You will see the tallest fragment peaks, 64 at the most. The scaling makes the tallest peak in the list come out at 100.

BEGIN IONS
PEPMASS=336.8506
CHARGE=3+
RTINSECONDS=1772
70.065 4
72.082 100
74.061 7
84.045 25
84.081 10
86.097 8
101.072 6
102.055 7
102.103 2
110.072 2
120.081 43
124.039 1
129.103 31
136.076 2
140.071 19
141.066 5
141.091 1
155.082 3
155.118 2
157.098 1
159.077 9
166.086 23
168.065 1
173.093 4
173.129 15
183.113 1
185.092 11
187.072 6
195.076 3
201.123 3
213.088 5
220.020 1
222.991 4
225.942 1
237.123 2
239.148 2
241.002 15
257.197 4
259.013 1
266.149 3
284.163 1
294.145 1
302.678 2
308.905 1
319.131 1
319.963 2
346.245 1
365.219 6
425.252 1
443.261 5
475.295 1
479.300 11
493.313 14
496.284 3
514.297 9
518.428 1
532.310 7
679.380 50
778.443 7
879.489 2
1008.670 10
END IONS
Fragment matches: 166.086 = y1 | 237.123 = y2 | 365.219 = y3 | 183.113 = y3²⁺ | 493.313 = y4 | 679.380 = y6 | 778.443 = y7 | 879.489 = y8 | 302.678 = y5-H2O²⁺ | 213.088 = b2-H2O | 102.055 = a1 | 129.103 = internal-VG-CO | 157.098 = internal-VG | 159.077 = internal-GE-CO | 173.129 = internal-TV-CO | 187.072 = internal-GE | 201.123 = internal-TV | 257.197 = internal-KK | 443.261 = internal-GEKK | 72.082 = V immonium | 74.061 = T immonium | 84.045 = E-H2O immonium | 84.081 = K-NH3 immonium | 120.081 = F immonium
Sequences that fit: {"ETVGEKKAF": "confident"}
Mods: none | Precursor error: +1.2 ppm | Share of listed intensity explained: 71% | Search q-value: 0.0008 | From protein: Serine/threonine-protein kinase SMG1 (SMG1, Q96Q15) | Protein positions: 261-269 | Protein's organism: Homo sapiens | Observed mass: 1007.530 Da

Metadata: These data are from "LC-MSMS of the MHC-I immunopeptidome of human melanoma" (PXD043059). The sample analysed here came from Homo sapiens. Sample details: extract: MHC class I immunoprecipitated peptides. Note that the peptides were measured with no protease digestion. Spectra were acquired on orbitrap.